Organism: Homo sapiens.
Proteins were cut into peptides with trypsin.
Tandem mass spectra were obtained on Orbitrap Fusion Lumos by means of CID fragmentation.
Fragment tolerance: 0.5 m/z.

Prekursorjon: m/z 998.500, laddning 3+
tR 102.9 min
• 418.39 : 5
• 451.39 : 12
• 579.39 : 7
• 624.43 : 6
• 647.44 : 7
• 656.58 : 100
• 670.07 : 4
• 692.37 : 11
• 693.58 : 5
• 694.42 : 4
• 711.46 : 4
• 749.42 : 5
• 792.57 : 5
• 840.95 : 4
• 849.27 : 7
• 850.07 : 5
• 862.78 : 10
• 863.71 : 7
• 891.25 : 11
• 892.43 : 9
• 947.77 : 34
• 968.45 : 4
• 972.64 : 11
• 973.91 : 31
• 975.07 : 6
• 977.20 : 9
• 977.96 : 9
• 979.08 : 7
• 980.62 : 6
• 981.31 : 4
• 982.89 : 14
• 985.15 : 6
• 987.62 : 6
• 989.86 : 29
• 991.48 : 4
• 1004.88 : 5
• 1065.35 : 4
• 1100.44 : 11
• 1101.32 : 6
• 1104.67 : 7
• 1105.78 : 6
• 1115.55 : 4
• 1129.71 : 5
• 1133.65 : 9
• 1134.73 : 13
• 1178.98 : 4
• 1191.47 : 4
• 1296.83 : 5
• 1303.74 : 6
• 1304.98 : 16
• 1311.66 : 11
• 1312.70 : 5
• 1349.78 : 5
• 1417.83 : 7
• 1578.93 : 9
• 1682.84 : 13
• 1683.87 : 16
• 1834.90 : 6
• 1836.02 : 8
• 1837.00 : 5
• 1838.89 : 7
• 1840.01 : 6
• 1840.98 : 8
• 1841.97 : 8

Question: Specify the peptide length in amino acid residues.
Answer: 23 residues.

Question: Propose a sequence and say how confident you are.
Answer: [Acetyl]-MNHIVQTFSPVNSGQPPNYEM[Oxidation]LK[TMTpro] [0.99]

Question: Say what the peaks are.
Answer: 656.58 = y8^2+, 947.77 = y14^2+, 1683.87 = b15 isotope, 1682.84 = b15, 451.39 = y1, 1100.44 = b9, 1311.66 = y8, 1101.32 = b9 isotope, 1296.83 = b11, 1312.70 = y8 isotope, 792.57 = y11^2+, 1178.98 = y18^2+, 711.46 = y3

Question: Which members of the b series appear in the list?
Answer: b9, b11 and b15.

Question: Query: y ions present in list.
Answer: y1, y3, y8, y11, y14 and y18.